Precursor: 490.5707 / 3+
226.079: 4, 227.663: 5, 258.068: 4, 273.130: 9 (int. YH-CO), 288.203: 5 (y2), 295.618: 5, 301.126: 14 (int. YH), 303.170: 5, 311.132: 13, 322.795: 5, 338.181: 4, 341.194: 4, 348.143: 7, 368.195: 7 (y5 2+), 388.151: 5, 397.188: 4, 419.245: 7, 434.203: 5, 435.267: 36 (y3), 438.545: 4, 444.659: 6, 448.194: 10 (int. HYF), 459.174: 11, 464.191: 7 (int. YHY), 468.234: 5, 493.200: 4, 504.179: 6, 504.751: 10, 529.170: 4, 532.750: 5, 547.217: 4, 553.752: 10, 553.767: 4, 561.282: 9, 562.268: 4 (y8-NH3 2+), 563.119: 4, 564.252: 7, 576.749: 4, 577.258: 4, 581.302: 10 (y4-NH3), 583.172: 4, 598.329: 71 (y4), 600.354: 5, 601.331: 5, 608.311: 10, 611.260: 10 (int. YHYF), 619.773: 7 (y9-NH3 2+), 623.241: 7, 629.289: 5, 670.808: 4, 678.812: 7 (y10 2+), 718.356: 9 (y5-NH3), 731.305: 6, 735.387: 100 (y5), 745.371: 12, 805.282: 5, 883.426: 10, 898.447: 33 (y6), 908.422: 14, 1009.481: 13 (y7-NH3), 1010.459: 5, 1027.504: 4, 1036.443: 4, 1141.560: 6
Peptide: LTDNQYHYFLR
Probability correct: 0.99
Other candidates: none
Modifications: none; Explained intensity: 55%; Bond coverage: 6 of 10; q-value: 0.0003

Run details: Sample details: organism: Macaca fascicularis; material: sperm. Protease for the digest: trypsin. Instrument of acquisition: timsTOF Pro.